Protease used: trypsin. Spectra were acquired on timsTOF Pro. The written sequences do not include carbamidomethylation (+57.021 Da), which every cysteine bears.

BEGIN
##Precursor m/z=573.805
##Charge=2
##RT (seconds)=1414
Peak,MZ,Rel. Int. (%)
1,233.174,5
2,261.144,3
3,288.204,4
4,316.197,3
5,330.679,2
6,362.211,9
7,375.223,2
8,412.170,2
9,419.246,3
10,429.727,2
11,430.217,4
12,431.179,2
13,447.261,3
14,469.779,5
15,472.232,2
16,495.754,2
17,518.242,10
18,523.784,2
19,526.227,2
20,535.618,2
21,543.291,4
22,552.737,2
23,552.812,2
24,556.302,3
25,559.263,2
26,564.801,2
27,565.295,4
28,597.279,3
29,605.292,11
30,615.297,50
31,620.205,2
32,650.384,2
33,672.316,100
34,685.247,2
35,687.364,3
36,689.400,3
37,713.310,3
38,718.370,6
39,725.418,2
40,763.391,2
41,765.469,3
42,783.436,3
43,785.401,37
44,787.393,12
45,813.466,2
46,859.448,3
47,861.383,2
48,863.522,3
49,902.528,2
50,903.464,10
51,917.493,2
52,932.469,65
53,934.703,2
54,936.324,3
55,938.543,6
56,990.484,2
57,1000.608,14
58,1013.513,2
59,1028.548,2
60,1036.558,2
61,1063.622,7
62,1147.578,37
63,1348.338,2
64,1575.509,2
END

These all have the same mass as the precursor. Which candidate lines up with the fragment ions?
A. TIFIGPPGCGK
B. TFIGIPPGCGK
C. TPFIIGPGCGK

TIFIGPPGCGK, option A.

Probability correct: 99%
Marked peaks: {"y5+": 518.242, "y6+": 615.297, "y7+": 672.316, "y8+": 785.401, "y9+": 932.469, "b3+": 362.211, "b8+": 783.436, "prec-H2O++": 564.801, "prec-NH3++": 565.295, "internal-PPGC": 412.170}